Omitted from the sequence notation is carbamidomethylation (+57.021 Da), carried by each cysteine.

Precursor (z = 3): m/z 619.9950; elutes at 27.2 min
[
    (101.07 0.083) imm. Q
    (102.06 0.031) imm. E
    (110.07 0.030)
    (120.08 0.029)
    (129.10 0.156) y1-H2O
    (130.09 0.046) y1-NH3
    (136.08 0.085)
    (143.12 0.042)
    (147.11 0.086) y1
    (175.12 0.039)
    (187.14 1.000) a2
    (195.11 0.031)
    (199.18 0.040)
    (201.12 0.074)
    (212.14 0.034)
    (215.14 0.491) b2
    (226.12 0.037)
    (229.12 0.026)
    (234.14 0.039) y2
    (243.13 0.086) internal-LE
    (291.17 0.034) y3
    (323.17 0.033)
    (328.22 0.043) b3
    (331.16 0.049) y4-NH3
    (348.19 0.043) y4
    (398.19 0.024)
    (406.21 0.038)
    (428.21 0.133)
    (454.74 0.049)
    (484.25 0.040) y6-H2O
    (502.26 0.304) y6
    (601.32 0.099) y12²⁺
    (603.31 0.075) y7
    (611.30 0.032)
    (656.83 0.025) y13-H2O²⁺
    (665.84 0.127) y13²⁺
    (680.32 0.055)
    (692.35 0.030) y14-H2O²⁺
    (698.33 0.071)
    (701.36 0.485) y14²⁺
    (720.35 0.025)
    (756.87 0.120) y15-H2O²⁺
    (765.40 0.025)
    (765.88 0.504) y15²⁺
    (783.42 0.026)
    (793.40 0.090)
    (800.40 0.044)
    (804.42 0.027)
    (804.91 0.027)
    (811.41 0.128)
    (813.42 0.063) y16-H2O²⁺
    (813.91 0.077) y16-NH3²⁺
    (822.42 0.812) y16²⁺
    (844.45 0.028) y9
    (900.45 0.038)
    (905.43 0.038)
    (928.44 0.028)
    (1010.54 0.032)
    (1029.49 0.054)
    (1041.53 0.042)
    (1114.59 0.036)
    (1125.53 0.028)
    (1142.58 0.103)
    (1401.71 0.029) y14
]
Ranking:
#1 TLLEAENSRLQTPGGGSK: 99%
Formula: C77H132N24O29
Calculated mass: 1856.9592 Da
Species: Homo sapiens

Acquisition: The sample material stems from Homo sapiens. Sample details: material: right atrium biopsy; clinical group: mitral valve regurgitation; fraction: 7. Peptides were generated by digestion with trypsin. Spectra were acquired by HCD fragmentation; the instrument was Q Exactive.